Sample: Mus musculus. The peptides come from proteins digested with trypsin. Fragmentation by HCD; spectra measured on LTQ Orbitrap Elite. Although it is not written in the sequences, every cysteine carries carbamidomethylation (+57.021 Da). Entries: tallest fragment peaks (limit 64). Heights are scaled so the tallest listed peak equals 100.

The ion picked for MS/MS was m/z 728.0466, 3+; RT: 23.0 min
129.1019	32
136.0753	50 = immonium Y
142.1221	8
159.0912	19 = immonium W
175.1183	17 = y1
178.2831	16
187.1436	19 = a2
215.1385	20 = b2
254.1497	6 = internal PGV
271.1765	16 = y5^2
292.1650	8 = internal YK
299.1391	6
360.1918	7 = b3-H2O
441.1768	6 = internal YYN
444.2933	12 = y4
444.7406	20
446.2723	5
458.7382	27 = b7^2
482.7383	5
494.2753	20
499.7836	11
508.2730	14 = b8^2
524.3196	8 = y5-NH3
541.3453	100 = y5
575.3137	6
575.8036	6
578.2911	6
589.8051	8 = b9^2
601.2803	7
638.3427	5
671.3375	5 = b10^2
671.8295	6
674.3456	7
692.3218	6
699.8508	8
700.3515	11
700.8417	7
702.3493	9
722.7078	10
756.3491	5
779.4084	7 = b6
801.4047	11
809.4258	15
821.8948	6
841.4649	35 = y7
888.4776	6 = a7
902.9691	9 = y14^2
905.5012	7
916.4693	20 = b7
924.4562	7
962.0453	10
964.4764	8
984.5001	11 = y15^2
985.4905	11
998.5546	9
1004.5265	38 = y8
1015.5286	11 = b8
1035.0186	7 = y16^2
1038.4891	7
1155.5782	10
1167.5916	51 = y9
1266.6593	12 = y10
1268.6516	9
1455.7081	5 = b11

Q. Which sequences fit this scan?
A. LTYKLCHVYYNWPGVIR (prob. 0.99)

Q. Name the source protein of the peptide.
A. Piwi-like protein 1 (Piwil1, Q9JMB7), residues 812 to 828.

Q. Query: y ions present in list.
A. y1, y4, y5, y7, y8, y9, y10, y14, y15 and y16.